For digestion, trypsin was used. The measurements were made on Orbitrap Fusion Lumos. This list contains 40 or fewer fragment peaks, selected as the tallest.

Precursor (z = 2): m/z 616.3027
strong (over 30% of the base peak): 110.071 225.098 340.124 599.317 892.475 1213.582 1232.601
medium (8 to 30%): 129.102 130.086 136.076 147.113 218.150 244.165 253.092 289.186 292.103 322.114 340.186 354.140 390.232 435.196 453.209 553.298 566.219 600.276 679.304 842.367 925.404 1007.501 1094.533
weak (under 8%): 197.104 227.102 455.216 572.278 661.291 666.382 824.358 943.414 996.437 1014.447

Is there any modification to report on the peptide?
No reportable modification.

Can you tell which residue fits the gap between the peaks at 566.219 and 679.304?
Spacing 113.085 -> leucine or isoleucine (L/I), residue mass 113.084.

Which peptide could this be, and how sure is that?
HSDPELYTAAK
Certainty: 0.99
Competing matches: none in contention

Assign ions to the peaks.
[(110.071, "immonium H"), (892.475, "y8"), (225.098, "b2"), (340.124, "b3"), (679.304, "b6"), (925.404, "b8-H2O"), (1094.533, "y10"), (390.232, "y4"), (147.113, "y1"), (129.102, "y1-H2O"), (218.150, "y2"), (1007.501, "y9"), (842.367, "b7"), (136.076, "immonium Y"), (566.219, "b5"), (289.186, "y3"), (322.114, "b3-H2O"), (553.298, "y5"), (130.086, "y1-NH3"), (340.186, "internal PEL"), (197.104, "a2"), (666.382, "y6"), (943.414, "b8"), (1014.447, "b9"), (227.102, "internal PE"), (996.437, "b9-H2O"), (824.358, "b7-H2O"), (661.291, "b6-H2O"), (455.216, "internal DPEL")]

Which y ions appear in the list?
y1, y2, y3, y4, y5, y6, y8, y9 and y10.

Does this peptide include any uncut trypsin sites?
Zero missed sites.

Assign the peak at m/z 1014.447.
Assignment for m/z 1014.447: b9, i.e. the first 9 residues (HSDPELYTA), charge 1+.